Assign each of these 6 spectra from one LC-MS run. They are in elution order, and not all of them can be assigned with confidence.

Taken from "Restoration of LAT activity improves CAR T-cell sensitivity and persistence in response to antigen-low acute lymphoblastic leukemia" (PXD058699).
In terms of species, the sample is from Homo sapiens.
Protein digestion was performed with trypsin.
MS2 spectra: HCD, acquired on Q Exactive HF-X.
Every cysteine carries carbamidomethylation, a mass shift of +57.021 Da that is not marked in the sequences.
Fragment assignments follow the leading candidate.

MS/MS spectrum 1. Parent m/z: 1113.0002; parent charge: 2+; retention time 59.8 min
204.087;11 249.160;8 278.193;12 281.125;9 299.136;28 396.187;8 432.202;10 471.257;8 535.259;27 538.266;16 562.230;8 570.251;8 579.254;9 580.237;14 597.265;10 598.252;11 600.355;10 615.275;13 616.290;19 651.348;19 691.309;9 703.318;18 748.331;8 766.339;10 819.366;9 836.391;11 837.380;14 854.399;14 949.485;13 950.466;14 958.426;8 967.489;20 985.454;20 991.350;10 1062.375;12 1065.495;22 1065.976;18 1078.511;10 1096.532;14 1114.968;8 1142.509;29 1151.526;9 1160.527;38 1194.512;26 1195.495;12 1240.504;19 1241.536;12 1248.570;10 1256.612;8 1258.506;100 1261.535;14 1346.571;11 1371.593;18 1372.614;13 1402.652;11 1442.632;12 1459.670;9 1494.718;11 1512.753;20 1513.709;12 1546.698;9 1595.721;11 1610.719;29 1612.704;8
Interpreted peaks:
535.259: y5
991.350: y9
1062.375: y10
1258.506: y12
1371.593: y13
1442.632: y14
1610.719: y16
615.275: b7
854.399: b10
967.489: b11
471.257: y5-CH4SO
691.309: y7-H3PO4
1160.527: y12-H3PO4
1194.512: y12-CH4SO
1240.504: y12-H2O
748.331: y15-H2O 2+
1512.753: y16-H3PO4
299.136: b4-H2O
396.187: b5-H2O
597.265: b7-H2O
598.252: b7-NH3
766.339: b9-NH3
836.391: b10-H2O
837.380: b10-NH3
949.485: b11-H2O
950.466: b11-NH3
538.266: PSNPAA internal
Putative peptide: AASSPSNPAALPVASDSS(+79.97)PM(+15.99)GSK
How sure: 70%
Competing matches: AASSPSNPAALPVASDS(+79.97)SPM(+15.99)GSK (20%)
Source protein: Retinoic acid-induced protein 1 (RAI1, Q7Z5J4)
Location: 1105-1127
Organism: Homo sapiens

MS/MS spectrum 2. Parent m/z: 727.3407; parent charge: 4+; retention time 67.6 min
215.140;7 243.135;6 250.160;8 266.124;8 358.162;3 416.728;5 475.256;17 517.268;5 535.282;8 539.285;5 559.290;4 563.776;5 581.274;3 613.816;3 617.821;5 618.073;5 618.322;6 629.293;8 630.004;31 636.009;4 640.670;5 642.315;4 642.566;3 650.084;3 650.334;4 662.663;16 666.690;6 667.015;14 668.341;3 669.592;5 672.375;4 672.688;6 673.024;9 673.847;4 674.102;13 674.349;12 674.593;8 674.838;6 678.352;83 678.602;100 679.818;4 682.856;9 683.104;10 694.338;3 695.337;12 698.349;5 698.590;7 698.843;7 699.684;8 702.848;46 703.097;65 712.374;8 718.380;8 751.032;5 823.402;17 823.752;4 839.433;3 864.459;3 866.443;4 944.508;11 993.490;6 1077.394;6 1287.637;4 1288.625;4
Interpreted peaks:
250.160: y4 2+
416.728: y7 2+
243.135: b2
358.162: b3
695.337: b6
823.402: b7
517.268: b9 2+
535.282: y10-H3PO4 2+
993.490: y18-H3PO4 2+
1287.637: b12-H3PO4
215.140: a2
702.848: parent-H3PO4 4+
703.097: parent-H3PO4 4+ M+1
Putative peptide: LEDSLHQPLQGS(+79.97)PTRPAS(+79.97)AFDRPAR
How sure: 80%

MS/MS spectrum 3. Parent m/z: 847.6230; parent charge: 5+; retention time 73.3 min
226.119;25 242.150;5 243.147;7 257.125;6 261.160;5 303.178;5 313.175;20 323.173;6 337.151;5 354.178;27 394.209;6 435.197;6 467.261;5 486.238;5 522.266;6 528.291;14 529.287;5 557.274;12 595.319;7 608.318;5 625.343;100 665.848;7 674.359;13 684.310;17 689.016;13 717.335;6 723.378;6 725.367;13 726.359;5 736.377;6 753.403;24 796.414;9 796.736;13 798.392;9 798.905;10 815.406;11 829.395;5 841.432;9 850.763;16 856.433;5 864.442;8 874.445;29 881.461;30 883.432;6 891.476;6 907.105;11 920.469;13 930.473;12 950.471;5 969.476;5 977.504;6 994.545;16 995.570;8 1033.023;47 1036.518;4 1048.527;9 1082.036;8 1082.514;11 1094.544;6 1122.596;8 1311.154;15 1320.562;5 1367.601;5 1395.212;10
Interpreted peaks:
303.178: y2
528.291: y4
625.343: y5
313.175: y5 2+
753.403: y6
881.461: y7
994.545: y8
1122.596: y9
674.359: y11 2+
907.105: b23 3+
608.318: y5-NH3
736.377: y6-NH3
864.442: y7-NH3
665.848: y11-NH3 2+
435.197: b4-H3PO4
856.433: b15-H3PO4 2+
920.469: b16-H3PO4 2+
1033.023: b18-H3PO4 2+
1311.154: b23-H3PO4 2+
1395.212: b25-H3PO4 2+
226.119: QP internal
242.150: LQ internal
257.125: QQ internal
323.173: PQP internal
354.178: QPQ internal
394.209: PAPQ internal
467.261: PLQQ internal
486.238: PPQY internal
522.266: PAPQQ internal
557.274: PPQYA internal
595.319: PQQLQ internal
723.378: PQQLQQ internal
Putative peptide: LS(+79.97)DHPPTLPLQQHQHQPQPPQYAPAPQQLQQPPQQR
How sure: 65%
Competing matches: LSDHPPT(+79.97)LPLQQHQHQPQPPQYAPAPQQLQQPPQQR (25%)
Source protein: GRB2-related adapter protein 2 (GRAP2, O75791)
Location: 186-221
Organism: Homo sapiens

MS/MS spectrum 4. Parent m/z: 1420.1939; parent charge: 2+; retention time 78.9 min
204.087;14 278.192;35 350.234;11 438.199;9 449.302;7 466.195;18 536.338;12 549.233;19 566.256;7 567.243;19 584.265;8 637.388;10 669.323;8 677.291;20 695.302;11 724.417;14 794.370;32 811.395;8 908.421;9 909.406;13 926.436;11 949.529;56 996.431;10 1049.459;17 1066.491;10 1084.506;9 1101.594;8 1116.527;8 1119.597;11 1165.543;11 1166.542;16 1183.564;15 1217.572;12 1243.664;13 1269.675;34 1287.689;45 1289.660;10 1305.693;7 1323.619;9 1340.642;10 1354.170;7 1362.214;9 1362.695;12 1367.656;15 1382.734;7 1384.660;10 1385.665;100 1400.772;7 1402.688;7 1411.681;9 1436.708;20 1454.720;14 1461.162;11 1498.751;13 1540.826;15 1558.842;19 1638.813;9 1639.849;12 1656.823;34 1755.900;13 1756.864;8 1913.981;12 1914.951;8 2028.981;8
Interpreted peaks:
1084.506: y10
1183.564: y11
1385.665: y13
1498.751: y14
1454.720: b12
1656.823: b14
1755.900: b15
996.431: y9-NH3
1066.491: y10-H2O
1165.543: y11-H2O
1166.542: y11-NH3
1287.689: y13-H3PO4
1367.656: y13-H2O
1400.772: y14-H3PO4
1243.664: b11-H3PO4
1323.619: b11-H2O
1436.708: b12-H2O
1558.842: b14-H3PO4
1638.813: b14-H2O
1411.681: parent-NH3 2+
Putative peptide: T(+79.97)ALPLHLMQQQIMAVAGLDSS(+79.97)KAQK
How sure: 35%
Competing matches: T(+79.97)ALPLHLMQQQIMAVAGLDS(+79.97)SKAQK (25%)

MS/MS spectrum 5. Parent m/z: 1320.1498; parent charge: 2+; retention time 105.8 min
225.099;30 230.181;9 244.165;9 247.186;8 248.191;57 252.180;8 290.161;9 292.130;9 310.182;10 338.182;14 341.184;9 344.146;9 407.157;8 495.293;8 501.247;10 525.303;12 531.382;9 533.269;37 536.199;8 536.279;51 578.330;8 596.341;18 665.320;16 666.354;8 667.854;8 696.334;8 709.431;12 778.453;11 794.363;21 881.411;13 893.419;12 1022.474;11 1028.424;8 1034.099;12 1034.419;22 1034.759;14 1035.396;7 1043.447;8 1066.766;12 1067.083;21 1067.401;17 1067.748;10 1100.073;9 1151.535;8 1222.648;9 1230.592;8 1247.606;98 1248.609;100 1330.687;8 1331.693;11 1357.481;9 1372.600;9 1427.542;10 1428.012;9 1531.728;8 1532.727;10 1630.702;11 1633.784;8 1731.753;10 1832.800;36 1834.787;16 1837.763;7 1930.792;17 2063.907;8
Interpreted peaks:
533.269: y5
696.334: y6
881.411: y8
1247.606: y12
1022.474: y20 2+
341.184: b4
525.303: b6
596.341: b7
709.431: b8
1531.728: y16-H3PO4
578.330: b7-H2O
778.453: b9-H2O
495.293: PAALAA internal
1248.609: y12 M+1
1532.727: y16-H3PO4 M+1
Putative peptide: TPAALAALSLTGSGT(+79.97)PPTAANYPSSSR
How sure: 50%
Competing matches: TPAALAALSLTGS(+79.97)GTPPTAANYPSSSR (25%); TPAALAALS(+79.97)LTGSGTPPTAANYPSSSR (10%)
Source protein: Serine/arginine repetitive matrix protein 2 (SRRM2, Q9UQ35)
Location: 2302-2328
Organism: Homo sapiens

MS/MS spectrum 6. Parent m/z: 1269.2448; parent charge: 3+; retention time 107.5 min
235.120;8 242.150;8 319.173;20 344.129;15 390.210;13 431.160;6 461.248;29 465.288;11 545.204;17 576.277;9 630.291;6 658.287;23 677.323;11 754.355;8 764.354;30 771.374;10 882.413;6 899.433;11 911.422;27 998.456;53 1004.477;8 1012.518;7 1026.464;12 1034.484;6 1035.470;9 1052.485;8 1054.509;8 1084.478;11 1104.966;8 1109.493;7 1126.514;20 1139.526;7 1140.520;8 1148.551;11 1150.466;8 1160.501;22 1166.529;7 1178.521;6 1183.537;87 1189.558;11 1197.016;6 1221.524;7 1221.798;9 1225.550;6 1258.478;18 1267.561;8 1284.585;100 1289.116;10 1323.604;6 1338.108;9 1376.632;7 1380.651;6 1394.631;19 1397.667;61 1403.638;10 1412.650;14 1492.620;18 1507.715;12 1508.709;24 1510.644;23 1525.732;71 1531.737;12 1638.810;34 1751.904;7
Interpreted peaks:
319.173: y3
390.210: y4
461.248: y5
576.277: y6
677.323: y7
764.354: y8
911.422: y9
998.456: y10
1126.514: y11
1183.537: y12
1284.585: y13
1397.667: y14
1525.732: y15
1638.810: y16
1751.904: y17
1148.551: y22 2+
1109.493: y11-NH3
1267.561: y13-NH3
1380.651: y14-NH3
1507.715: y15-H2O
1508.709: y15-NH3
754.355: y15-H2O 2+
1052.485: b10-H2O
1139.526: b11-H2O
1412.650: b14-H3PO4
1492.620: b14-H2O
1035.470: b20-H3PO4 2+
242.150: IQ internal
344.129: PMD internal
431.160: PMDS internal
545.204: PMDSN internal
658.287: PMDSNL internal
1140.520: b11-H2O M+1
Putative peptide: STSTPNVHM(+15.99)VSTT(+79.97)APMDSNLIQLTGQSFSTDAAGSR
How sure: 90%
Calculated mass: 3804.6972 Da
Source protein: Serine/threonine-protein kinase A-Raf (ARAF, P10398)
Location: 212-247
Organism: Homo sapiens